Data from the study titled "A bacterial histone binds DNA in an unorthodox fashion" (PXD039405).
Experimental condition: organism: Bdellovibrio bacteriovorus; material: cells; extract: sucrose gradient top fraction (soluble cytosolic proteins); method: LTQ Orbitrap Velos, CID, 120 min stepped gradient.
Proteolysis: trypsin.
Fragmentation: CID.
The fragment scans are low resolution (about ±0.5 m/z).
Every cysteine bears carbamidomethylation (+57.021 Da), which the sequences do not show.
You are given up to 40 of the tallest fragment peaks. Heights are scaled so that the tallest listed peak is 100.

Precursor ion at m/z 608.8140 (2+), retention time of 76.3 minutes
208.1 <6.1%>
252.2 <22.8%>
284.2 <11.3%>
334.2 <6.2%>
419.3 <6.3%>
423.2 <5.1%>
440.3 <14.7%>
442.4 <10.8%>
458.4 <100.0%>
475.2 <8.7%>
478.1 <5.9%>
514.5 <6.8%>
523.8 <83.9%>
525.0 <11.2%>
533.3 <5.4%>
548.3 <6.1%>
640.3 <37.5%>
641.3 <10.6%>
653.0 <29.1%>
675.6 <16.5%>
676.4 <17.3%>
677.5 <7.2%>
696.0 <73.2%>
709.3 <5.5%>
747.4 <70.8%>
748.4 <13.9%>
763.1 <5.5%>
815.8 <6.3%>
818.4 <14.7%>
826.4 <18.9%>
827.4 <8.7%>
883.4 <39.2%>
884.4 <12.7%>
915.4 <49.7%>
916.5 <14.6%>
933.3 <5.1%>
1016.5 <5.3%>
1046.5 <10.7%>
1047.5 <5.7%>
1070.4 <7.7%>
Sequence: GLYGWAEGVHK
Chance of being right: 99%
Also possible: -
PTMs: none; Precursor error: +8.0 ppm; Intensity explained: 44%; Backbone bonds with an ion: 7 of 10; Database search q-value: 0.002
Peak identities: y2 = 284.2, b3 = 334.2, y4-17 = 423.2, y4 = 440.3, y8(2+) = 442.4, y9(2+) = 523.8, y6 = 640.3, y6+i = 641.3, y7 = 826.4, y7+i = 827.4, y8 = 883.4, y8+i = 884.4, b9-18 = 915.4, b9-18+i = 916.5, b9 = 933.3, y9 = 1046.5, y9+i = 1047.5, b10 = 1070.4